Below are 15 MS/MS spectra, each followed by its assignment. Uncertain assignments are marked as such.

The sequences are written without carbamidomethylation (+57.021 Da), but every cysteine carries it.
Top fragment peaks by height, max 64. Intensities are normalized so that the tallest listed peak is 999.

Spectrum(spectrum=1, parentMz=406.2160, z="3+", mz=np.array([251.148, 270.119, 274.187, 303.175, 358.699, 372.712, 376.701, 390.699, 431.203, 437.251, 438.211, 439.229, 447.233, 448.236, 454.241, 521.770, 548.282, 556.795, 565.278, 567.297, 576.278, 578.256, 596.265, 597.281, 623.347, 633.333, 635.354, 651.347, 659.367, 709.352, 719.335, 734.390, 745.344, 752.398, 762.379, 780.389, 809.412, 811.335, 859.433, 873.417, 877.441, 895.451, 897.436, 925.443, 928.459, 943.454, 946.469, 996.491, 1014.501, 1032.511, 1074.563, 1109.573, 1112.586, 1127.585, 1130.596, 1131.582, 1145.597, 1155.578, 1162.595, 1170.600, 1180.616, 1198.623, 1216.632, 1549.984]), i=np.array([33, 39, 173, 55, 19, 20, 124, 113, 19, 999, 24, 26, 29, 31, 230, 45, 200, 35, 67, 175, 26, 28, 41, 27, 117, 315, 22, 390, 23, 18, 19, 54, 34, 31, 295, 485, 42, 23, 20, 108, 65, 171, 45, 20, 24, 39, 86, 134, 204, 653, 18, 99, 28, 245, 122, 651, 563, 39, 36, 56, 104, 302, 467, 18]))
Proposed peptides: {"AIHDK[hydroxyisobutyryl]EYVR": "highly likely, 90%"}
Ions assigned: 274.187 is y2 | 390.699 is b6(2+) | 437.251 is y3 | 439.229 is y6-H2O(2+) | 521.770 is b8(2+) | 548.282 is y4-H2O | 596.265 is int HDK[hydroxyisobutyryl]E | 623.347 is a5 | 633.333 is b5-H2O | 651.347 is b5 | 752.398 is a6 | 762.379 is b6-H2O | 780.389 is b6 | 877.441 is y6-H2O | 895.451 is y6 | 925.443 is b7-H2O | 943.454 is b7 | 1014.501 is y7-H2O | 1032.511 is y7 | 1127.585 is y8-H2O | 1145.597 is y8 | 1216.632 is precursor

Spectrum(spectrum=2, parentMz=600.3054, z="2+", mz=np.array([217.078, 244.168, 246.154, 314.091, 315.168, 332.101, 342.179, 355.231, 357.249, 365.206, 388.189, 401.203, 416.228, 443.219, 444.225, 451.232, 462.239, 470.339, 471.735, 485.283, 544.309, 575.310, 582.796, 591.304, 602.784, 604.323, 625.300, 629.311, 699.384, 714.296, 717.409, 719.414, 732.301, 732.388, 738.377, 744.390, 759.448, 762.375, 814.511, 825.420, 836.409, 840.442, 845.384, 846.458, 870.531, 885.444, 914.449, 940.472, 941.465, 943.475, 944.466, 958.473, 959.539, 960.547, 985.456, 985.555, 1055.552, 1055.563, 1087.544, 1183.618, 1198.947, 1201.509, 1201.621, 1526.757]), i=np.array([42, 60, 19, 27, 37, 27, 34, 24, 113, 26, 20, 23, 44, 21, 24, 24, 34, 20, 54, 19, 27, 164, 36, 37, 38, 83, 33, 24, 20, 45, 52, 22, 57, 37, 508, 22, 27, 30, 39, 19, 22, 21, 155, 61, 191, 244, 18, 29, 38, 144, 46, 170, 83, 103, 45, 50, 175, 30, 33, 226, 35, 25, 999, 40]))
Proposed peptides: {"GSLGFYK[hydroxyisobutyryl]DAR": "highly likely, 90%"}
Ions assigned: 246.154 is y2 | 315.168 is b4 | 401.203 is int K[hydroxyisobutyryl]DA | 443.219 is y6(2+) | 444.225 is b5-H2O | 462.239 is b5 | 471.735 is y7(2+) | 575.310 is y4 | 591.304 is precursor-H2O(2+) | 625.300 is b6 | 738.377 is y5 | 885.444 is y6 | 1055.552 is y8

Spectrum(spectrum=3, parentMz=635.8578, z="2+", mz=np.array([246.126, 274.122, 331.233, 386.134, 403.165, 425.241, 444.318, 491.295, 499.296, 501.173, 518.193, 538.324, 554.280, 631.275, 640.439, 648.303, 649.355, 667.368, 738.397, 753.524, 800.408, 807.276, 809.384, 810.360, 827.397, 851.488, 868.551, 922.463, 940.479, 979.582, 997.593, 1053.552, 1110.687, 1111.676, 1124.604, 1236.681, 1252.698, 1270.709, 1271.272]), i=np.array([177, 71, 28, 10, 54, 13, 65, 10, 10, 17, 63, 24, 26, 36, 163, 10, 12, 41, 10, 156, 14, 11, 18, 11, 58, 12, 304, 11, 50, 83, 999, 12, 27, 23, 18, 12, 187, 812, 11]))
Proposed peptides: unidentified

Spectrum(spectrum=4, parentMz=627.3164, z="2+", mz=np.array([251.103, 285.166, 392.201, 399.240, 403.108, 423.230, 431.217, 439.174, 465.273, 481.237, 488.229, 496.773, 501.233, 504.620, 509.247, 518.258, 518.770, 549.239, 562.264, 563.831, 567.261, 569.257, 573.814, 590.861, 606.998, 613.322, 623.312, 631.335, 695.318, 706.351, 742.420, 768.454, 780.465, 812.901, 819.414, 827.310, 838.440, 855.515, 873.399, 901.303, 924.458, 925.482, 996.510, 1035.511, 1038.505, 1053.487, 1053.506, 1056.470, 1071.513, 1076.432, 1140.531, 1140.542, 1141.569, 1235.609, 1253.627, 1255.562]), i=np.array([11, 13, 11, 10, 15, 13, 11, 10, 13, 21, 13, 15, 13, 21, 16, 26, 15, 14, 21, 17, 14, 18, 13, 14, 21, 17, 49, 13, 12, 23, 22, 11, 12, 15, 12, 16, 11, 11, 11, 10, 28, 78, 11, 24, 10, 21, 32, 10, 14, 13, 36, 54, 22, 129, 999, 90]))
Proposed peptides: {"LSESK[hydroxyisobutyryl]EAFEK": "about even, 40%"}
Ions assigned: 423.230 is y3 | 481.237 is b8-NH3(2+) | 518.258 is y8-H2O(2+) | 562.264 is y9-NH3(2+) | 613.322 is b5-H2O | 623.312 is y5 | 631.335 is b5 | 819.414 is y6-H2O | 924.458 is y7 | 1035.511 is y8-H2O | 1053.506 is y8 | 1140.542 is y9 | 1253.627 is precursor

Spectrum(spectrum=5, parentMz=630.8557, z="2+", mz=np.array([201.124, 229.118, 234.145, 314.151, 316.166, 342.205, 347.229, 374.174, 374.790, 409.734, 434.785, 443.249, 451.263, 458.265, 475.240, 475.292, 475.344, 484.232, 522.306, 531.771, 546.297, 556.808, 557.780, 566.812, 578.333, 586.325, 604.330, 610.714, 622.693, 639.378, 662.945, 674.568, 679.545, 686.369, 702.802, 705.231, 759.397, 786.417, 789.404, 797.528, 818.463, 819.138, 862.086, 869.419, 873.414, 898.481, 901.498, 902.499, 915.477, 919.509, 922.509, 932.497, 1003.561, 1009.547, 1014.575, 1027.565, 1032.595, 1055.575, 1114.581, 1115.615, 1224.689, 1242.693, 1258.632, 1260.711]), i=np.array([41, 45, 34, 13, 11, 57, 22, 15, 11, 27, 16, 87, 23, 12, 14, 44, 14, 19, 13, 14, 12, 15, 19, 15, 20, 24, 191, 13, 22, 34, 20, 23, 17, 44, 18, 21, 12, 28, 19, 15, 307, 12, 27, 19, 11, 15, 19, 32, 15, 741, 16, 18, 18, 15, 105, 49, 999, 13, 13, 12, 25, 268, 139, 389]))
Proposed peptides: {"DILTK[hydroxyisobutyryl]EQISK": "highly likely, 90%"}
Ions assigned: 201.124 is a2 | 229.118 is b2 | 234.145 is y2 | 342.205 is b3 | 347.229 is y3 | 409.734 is y6(2+) | 443.249 is b4 | 458.265 is y4-NH3 | 475.292 is y4 | 586.325 is y5-H2O | 604.330 is y5 | 639.378 is b5-H2O | 786.417 is b6 | 818.463 is y6 | 901.498 is y7-H2O | 919.509 is y7 | 1009.547 is b8-H2O | 1014.575 is y8-H2O | 1027.565 is b8 | 1032.595 is y8 | 1260.711 is precursor

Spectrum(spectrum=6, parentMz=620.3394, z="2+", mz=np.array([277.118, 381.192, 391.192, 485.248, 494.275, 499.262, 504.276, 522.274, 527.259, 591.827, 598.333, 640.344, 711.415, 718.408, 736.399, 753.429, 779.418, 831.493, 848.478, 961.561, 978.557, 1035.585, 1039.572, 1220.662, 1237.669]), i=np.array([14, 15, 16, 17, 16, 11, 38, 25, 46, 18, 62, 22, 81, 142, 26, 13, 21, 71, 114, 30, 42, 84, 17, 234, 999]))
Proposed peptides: {"GFGFIK[hydroxyisobutyryl]LESR": "highly likely, 90%"}
Ions assigned: 391.192 is y3 | 494.275 is a5 | 504.276 is y4 | 522.274 is b5 | 591.827 is y9(2+) | 718.408 is y5 | 736.399 is b6 | 831.493 is y6 | 978.557 is y7 | 1035.585 is y8

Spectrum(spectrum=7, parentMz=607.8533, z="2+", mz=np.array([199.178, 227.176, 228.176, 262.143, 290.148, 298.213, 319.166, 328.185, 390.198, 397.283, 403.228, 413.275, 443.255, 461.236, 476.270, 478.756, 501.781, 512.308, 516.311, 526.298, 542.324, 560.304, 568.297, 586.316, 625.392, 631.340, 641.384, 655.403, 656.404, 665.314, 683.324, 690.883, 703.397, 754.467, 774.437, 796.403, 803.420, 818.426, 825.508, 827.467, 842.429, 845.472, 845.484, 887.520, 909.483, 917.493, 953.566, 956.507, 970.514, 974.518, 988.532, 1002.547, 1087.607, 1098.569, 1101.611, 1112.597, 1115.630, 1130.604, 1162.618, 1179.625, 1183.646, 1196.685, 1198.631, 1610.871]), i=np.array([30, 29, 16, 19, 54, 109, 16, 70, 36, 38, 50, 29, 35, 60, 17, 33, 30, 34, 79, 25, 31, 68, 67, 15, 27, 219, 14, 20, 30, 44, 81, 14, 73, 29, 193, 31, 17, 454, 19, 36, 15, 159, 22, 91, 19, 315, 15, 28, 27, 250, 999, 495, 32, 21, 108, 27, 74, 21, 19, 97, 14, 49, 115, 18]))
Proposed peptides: {"VIDIK[hydroxyisobutyryl]VAAGDK": "highly likely, 90%"}
Ions assigned: 262.143 is y2 | 328.185 is b3 | 390.198 is y4 | 461.236 is y5 | 501.781 is y9(2+) | 560.304 is y6 | 655.403 is b5 | 754.467 is b6 | 774.437 is y7 | 825.508 is b7 | 887.520 is y8 | 953.566 is b9 | 1002.547 is y9 | 1115.630 is y10

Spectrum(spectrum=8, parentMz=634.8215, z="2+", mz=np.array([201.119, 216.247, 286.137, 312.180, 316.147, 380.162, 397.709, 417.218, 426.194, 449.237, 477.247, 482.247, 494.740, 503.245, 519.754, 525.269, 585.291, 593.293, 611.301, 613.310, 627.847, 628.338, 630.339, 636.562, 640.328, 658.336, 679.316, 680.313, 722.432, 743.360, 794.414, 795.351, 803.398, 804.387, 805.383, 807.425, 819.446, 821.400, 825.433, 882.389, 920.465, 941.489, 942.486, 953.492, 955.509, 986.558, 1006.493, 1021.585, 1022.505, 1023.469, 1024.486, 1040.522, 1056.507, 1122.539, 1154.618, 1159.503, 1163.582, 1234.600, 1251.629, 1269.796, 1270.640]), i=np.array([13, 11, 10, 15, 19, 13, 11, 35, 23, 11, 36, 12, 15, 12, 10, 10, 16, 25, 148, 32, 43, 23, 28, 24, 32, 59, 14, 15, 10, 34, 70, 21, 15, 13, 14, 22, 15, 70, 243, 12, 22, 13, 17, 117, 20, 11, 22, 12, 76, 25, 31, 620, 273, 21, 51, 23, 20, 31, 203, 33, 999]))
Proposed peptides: {"DLSQK[hydroxyisobutyryl]YSDVK": "highly likely, 90%"}
Ions assigned: 316.147 is b3 | 426.194 is b4-H2O | 477.247 is y7(2+) | 593.293 is y5-H2O | 611.301 is y5 | 630.339 is a5 | 640.328 is b5-H2O | 658.336 is b5 | 803.398 is b6-H2O | 804.387 is b6-NH3 | 805.383 is b6-NH3+i | 807.425 is y6-H2O | 821.400 is b6 | 825.433 is y6 | 953.492 is y7 | 1022.505 is y8-H2O | 1023.469 is b8 | 1040.522 is y8 | 1122.539 is b9

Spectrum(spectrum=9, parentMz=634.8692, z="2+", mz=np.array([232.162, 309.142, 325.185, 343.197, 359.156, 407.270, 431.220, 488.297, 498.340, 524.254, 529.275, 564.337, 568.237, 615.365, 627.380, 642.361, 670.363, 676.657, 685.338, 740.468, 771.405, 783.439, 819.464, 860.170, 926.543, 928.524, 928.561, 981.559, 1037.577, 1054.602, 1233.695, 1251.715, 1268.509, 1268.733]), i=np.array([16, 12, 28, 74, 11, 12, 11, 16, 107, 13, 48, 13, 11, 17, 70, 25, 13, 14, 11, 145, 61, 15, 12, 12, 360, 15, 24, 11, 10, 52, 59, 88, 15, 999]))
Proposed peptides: {"K[hydroxyisobutyryl]QWLEPLLR": "highly likely, 90%"}
Ions assigned: 325.185 is b2-H2O | 343.197 is b2 | 498.340 is y4 | 529.275 is b3 | 627.380 is y5 | 642.361 is b4 | 740.468 is y6 | 771.405 is b5 | 926.543 is y7 | 1037.577 is y8-NH3 | 1054.602 is y8 | 1268.733 is precursor

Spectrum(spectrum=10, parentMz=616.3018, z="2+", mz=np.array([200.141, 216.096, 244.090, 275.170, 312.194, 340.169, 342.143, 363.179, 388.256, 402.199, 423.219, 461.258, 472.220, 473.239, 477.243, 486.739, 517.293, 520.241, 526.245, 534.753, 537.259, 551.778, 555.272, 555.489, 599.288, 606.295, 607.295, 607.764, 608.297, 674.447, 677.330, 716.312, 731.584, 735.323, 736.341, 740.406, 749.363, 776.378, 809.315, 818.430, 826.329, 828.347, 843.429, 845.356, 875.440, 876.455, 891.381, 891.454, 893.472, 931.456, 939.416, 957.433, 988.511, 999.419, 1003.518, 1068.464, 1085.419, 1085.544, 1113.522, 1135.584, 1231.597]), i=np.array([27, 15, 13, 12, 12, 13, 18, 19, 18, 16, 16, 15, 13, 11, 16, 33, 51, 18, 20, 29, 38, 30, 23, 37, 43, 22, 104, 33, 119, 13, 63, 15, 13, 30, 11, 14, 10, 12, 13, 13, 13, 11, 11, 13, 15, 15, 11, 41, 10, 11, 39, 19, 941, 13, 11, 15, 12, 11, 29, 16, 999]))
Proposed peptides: {"ENPK[hydroxyisobutyryl]CEIQK": "highly likely, 90%"}
Ions assigned: 216.096 is a2 | 244.090 is b2 | 275.170 is y2 | 388.256 is y3 | 472.220 is int PK[hydroxyisobutyryl]C | 517.293 is y4 | 537.259 is b4-H2O | 551.778 is y8(2+) | 555.272 is b4 | 607.295 is precursor-H2O(2+) | 677.330 is y5 | 826.329 is b6-H2O | 891.454 is y6 | 939.416 is b7-H2O | 957.433 is b7 | 988.511 is y7 | 1068.464 is b8-NH3 | 1085.544 is y8-NH3 | 1231.597 is precursor

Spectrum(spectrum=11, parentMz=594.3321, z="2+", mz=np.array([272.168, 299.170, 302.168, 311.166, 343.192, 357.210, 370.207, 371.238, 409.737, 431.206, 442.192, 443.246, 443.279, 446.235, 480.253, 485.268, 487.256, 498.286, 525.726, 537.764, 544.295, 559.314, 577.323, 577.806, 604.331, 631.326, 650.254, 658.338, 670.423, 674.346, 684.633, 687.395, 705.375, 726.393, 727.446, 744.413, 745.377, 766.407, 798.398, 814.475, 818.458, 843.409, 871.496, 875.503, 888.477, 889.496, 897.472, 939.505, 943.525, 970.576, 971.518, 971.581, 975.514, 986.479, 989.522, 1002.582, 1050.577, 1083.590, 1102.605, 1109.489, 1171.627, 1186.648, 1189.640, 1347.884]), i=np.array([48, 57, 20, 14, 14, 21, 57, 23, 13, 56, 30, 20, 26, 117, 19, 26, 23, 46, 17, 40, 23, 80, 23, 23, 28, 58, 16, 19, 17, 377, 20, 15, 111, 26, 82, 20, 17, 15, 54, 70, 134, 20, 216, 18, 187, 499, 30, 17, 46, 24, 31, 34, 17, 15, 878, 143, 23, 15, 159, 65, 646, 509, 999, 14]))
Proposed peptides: {"NAIAITNKEK[hydroxyisobutyryl]": "more likely than not, 70%", "NAIAITNK[hydroxyisobutyryl]EK": "less likely, 20%"}
Ions assigned, assuming the first: 299.170 is b3 | 370.207 is b4 | 409.737 is y6(2+) | 604.331 is y4 | 705.375 is y5 | 818.458 is y6 | 889.496 is y7 | 1002.582 is y8

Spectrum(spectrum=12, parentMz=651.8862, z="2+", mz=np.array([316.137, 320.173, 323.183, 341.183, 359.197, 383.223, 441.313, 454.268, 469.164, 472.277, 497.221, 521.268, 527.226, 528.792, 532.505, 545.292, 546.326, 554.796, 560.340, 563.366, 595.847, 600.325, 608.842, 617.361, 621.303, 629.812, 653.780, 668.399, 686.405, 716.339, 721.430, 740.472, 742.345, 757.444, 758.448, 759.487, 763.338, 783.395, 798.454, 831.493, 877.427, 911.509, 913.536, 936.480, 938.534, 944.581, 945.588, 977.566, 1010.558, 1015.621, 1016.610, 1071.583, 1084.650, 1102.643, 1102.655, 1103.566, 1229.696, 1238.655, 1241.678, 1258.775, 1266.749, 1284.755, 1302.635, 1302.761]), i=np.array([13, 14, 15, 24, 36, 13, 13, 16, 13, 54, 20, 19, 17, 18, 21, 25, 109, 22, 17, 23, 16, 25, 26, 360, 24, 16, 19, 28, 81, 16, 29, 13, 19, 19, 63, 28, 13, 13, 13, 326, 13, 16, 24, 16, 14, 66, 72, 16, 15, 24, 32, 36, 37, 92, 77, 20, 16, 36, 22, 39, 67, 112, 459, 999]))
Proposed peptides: {"LSSALK[hydroxyisobutyryl]AGVTAAK": "highly likely, 90%"}
Ions assigned: 341.183 is b4-H2O | 359.197 is b4 | 454.268 is b5-H2O | 472.277 is b5 | 546.326 is y6 | 600.325 is y7-NH3 | 617.361 is y7 | 668.399 is b6-H2O | 686.405 is b6 | 757.444 is b7 | 831.493 is y8 | 913.536 is b9 | 944.581 is y9 | 945.588 is y9+i | 1015.621 is y10 | 1084.650 is y11-H2O | 1102.643 is y11 | 1302.761 is precursor

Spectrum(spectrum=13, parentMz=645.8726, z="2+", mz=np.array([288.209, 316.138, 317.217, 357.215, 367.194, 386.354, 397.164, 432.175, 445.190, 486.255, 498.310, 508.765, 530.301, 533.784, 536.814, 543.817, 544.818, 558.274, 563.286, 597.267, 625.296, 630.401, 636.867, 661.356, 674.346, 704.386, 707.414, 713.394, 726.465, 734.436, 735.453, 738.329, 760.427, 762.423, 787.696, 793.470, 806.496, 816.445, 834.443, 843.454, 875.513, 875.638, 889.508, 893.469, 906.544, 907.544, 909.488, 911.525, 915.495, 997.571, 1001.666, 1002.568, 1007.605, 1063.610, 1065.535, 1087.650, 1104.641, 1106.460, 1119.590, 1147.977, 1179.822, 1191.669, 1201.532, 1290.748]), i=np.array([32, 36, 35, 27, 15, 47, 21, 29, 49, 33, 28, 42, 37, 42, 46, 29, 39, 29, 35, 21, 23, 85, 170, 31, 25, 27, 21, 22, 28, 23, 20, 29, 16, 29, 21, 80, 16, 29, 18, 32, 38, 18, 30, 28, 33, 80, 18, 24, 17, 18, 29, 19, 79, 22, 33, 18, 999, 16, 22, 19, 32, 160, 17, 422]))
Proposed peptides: {"VSPTLYK[hydroxyisobutyryl]QLR": "highly likely, 85%"}
Ions assigned: 288.209 is y2 | 367.194 is b4-H2O | 543.817 is y8-H2O(2+) | 630.401 is y4 | 636.867 is precursor-H2O(2+) | 661.356 is b6 | 793.470 is y5 | 889.508 is y6-NH3 | 906.544 is y6 | 1007.605 is y7 | 1104.641 is y8 | 1191.669 is y9 | 1290.748 is precursor

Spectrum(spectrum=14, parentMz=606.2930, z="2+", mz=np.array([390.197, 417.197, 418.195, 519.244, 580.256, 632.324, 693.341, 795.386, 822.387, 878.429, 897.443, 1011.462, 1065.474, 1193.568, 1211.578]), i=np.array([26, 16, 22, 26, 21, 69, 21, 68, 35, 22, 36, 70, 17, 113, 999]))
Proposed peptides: {"K[Lactyl]DTYLENEK": "highly likely, 90%"}
Ions assigned: 390.197 is y3 | 417.197 is b3 | 519.244 is y4 | 580.256 is b4 | 632.324 is y5 | 693.341 is b5 | 795.386 is y6 | 822.387 is b6 | 878.429 is y7-H2O | 1011.462 is y8 | 1065.474 is b8 | 1211.578 is precursor

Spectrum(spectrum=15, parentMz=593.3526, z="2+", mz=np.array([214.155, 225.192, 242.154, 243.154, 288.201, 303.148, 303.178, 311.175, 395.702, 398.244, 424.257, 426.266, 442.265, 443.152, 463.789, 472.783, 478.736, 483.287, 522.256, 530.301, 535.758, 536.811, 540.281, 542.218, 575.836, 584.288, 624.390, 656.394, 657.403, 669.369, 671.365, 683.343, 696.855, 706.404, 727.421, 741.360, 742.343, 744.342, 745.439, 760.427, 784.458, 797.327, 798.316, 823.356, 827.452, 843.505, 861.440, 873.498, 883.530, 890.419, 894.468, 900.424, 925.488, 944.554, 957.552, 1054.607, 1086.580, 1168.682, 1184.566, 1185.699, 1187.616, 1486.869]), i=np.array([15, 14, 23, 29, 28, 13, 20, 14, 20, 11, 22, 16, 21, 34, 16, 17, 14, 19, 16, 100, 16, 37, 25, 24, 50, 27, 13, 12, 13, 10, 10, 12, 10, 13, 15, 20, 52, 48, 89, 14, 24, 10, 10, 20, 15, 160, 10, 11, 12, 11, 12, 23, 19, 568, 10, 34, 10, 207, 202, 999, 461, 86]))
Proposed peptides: {"IQTVK[hydroxyisobutyryl]QVQR": "highly likely, 90%"}
Ions assigned: 214.155 is a2 | 242.154 is b2 | 303.178 is y2 | 424.257 is b4-H2O | 442.265 is b4 | 472.783 is y7(2+) | 530.301 is y4 | 536.811 is y8(2+) | 656.394 is b5 | 727.421 is y5-NH3 | 784.458 is b6 | 843.505 is y6 | 883.530 is b7 | 944.554 is y7 | 1054.607 is y8-H2O | 1185.699 is precursor

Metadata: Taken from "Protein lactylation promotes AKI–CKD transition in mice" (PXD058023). The material is from Mus musculus. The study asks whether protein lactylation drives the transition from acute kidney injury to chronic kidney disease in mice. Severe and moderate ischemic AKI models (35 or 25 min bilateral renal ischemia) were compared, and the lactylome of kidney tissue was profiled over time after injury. Proteolytic enzyme: trypsin. Tandem mass spectra were obtained on timsTOF Pro. The software merged each recognised isotope cluster into one peak at charge 1.